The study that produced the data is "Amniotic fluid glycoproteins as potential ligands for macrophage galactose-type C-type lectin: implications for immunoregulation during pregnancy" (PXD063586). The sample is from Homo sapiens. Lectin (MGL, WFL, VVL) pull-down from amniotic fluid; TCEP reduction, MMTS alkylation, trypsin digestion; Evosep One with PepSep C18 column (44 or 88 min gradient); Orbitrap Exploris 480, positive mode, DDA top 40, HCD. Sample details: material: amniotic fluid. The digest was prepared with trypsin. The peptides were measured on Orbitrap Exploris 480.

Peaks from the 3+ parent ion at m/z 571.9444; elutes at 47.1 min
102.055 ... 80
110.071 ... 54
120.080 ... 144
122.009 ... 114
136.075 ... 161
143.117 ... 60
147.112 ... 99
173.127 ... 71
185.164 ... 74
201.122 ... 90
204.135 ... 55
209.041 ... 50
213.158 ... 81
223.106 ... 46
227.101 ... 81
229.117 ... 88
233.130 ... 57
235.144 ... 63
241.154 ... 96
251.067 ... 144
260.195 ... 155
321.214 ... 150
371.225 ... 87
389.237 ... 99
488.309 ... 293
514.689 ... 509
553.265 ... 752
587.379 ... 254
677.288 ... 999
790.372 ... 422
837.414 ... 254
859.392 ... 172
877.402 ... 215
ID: FRDEELSC[Methylthio]TVVELK, probability 99%
Modifications: methylthio (MMTS) blocking on C8 | Share of listed intensity explained: 58% | Cleavages seen: 8 of 13 | Protein match: Alpha-1-antichymotrypsin (SERPINA3, P01011) | Taxon: Homo sapiens | Stretches of unproven order: F1-E5, C8-T9
Fragment matches:
m/z 677.288: b5
m/z 790.372: b6
m/z 488.309: y4
m/z 587.379: y5
m/z 837.414: y7
m/z 877.402: b7
m/z 859.392: b7-H2O
m/z 260.195: y2
m/z 120.080: immonium F
m/z 147.112: y1
m/z 389.237: y3
m/z 201.122: internal LS
m/z 229.117: internal VE
m/z 371.225: y3-H2O
m/z 102.055: immonium E
m/z 173.127: internal LS-CO